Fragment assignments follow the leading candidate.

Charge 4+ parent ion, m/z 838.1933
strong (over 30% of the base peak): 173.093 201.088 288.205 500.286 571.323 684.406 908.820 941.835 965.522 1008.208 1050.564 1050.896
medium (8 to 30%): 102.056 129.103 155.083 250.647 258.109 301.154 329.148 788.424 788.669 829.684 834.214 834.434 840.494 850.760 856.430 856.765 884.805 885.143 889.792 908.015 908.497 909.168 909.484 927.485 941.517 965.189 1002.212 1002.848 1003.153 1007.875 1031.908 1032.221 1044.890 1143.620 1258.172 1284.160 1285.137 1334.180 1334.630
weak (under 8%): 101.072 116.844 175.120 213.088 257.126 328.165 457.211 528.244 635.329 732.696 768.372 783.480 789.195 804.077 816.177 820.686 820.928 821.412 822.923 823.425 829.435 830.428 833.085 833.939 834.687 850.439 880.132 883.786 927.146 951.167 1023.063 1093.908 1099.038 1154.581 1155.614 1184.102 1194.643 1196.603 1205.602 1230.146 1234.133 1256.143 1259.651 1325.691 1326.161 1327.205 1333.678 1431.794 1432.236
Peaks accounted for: imm(Q) 101.07 | imm(E) 102.06 | a2 173.09 | y1 175.12 | b2 201.09 | int(PD) 213.09 | y4 2+ 250.65 | int(GAQ) 257.13 | b3 258.11 | y2 288.21 | a4 301.15 | int(GAQA) 328.17 | b4 329.15 | b5 457.21 | y4 500.29 | b6 528.24 | y5 571.32 | y6 684.41 | b17 2+ 768.37 | y7 783.48 | precursor-NH3 4+ 833.94 | y8 840.49 | b26 3+ 856.43 | b26 3+ 13C 856.77 | y25 3+ 884.81 | y25 3+ 13C 885.14 | y16 2+ 908.02 | b28 3+ 927.15 | b28 3+ 13C 927.49 | y27 3+ 941.52 | y28 3+ 965.19 | y17 2+ 965.52 | y29 3+ 1007.88 | y29 3+ 13C 1008.21 | y31 3+ 1050.56 | y31 3+ 13C 1050.90 | y21 2+ 1143.62 | b23 2+ 1154.58 | b24-NH3 2+ 1196.60 | y24 2+ 1258.17 | b27 2+ 1333.68 | b27 2+ 13C 1334.18 | y13 1431.79
Top hit: AEGAQAVAHGATGKGNDQVRFELTTGVLAPDLR
Certainty: 99%
Competing matches: none found
Modified residues: none
Elemental formula: C143H233N45O48
Precursor mass error: +7.9 ppm
Intensity explained: 62%
Bond coverage: 19 of 32

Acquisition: Conditions of this sample: material: cells; genotype: wild type; treatment: electron donor: ethanol; dose: 20 mM; medium: sulfate basal medium with cobalt and vitamin B12; time: mid-exponential phase. The sample was digested using trypsin. Instrument and fragmentation method: Orbitrap Exploris 480, HCD.